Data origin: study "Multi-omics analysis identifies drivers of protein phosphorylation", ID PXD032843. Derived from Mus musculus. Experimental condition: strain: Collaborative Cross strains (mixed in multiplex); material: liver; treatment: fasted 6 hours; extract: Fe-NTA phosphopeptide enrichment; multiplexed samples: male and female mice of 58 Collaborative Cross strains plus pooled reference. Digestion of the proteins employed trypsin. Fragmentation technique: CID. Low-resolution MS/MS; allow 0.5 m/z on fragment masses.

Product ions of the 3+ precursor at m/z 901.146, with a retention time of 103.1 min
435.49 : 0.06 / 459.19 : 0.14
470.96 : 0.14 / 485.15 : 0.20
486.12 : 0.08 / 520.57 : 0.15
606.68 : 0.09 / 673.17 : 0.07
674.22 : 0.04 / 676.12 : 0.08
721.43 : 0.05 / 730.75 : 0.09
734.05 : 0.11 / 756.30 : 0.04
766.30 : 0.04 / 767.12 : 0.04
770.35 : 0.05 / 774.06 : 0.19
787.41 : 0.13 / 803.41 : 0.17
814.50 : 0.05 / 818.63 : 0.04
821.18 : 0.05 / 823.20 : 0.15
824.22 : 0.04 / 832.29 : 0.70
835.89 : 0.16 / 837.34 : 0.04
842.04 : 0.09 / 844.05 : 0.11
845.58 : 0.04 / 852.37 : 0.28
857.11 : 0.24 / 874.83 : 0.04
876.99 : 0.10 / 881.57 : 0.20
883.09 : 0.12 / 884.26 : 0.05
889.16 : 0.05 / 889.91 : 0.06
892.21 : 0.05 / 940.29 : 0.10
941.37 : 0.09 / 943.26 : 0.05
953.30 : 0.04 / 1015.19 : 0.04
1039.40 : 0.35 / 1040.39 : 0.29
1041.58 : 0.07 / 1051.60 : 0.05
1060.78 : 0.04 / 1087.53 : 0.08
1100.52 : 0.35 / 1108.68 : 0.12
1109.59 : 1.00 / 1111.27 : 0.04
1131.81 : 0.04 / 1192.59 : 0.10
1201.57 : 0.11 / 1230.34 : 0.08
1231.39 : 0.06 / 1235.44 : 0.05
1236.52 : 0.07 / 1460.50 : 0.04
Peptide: (+229.16)-DTLNPVAVPVSS(+79.97)PTATK(+229.16)PSPAN (confidence 0.80); alternatively (+229.16)-DTLNPVAVPVS(+79.97)SPTATK(+229.16)PSPAN (confidence 0.10)
Protein: La-related protein 4 (Larp4, Q8BWW4)
Protein's organism: Mus musculus
Peak identities under the best match:
m/z 485.15: y5
m/z 943.26: y7
m/z 606.68: y10^2
m/z 734.05: y12^2
m/z 1015.19: y18^2
m/z 673.17: b4
m/z 770.35: b5
m/z 940.29: b7
m/z 1039.40: b8
m/z 1235.44: b10
m/z 1109.59: b17^2
m/z 1201.57: b19^2
m/z 852.37: b6-17
m/z 1236.52: b21-98^2
m/z 832.29: y14^2 or y15-98^2
m/z 881.57: y15^2 or b16-98^2
m/z 1100.52: b17-17^2 or b17-18^2
m/z 1192.59: b19-17^2 or b19-18^2
m/z 486.12: y5+i
m/z 1040.39: b8+i